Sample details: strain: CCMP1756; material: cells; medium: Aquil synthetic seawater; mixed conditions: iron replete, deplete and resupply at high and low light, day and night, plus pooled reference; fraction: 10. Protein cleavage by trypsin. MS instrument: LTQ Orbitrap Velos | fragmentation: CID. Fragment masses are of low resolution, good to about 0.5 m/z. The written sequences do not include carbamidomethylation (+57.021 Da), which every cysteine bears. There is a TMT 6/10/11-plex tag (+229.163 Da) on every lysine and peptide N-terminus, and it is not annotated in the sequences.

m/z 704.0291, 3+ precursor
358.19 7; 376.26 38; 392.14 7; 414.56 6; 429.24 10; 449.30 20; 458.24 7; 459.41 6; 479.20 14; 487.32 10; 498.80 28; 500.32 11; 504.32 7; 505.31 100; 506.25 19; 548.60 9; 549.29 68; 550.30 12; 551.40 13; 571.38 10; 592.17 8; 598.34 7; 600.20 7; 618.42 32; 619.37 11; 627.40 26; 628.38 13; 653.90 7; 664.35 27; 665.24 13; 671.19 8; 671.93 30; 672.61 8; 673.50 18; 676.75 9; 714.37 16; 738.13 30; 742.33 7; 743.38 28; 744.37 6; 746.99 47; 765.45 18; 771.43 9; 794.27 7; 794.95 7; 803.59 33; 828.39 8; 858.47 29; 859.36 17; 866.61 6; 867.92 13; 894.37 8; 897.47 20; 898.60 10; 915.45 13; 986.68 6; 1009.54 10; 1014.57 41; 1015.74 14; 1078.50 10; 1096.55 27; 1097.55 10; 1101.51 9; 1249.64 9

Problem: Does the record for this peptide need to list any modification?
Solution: Yes. The peptide carries the following: oxidation on M14.

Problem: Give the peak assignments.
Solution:
376.26  y(1)
505.31  y(2)
618.42  y(3)
765.45  y(4)
894.37  y(5)
1009.54  y(6)
1096.55  y(7)
598.34  y(8)(2+)
742.33  y(12)(2+)
627.40  b(5)
714.37  b(6)
771.43  b(7)
828.39  b(8)
915.45  b(9)
458.24  b(9)(2+)
1014.57  b(10)
1101.51  b(11)
551.40  b(11)(2+)
673.50  b(13)(2+)
746.99  b(14)(2+)
803.59  b(15)(2+)
867.92  b(16)(2+)
487.32  y(2)-H2O
1078.50  y(7)-H2O
449.30  b(9)-H2O(2+)
498.80  b(10)-H2O(2+)
664.35  b(13)-H2O(2+)
743.38  a(7)
506.25  y(2) 13C
619.37  y(3) 13C
628.38  b(5) 13C
1015.74  b(10) 13C
1097.55  y(7) 13C

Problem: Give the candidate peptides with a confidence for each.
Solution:
1. ATGPASGGSVSDEM[Oxidation]IEK 0.99

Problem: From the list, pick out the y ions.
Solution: y1, y2, y3, y4, y5, y6, y7, y8 and y12.

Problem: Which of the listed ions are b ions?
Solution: b5, b6, b7, b8, b9, b10, b11, b13, b14, b15 and b16.

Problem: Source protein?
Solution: Dimethylmenaquinone methyltransferase (PECAL_5P11700, A0A8J2SZ01), residues 22 to 38.

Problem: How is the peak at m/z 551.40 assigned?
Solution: Identity of m/z 551.40: b(11)(2+) - the first 11 residues (ATGPASGGSVS), charge 2+.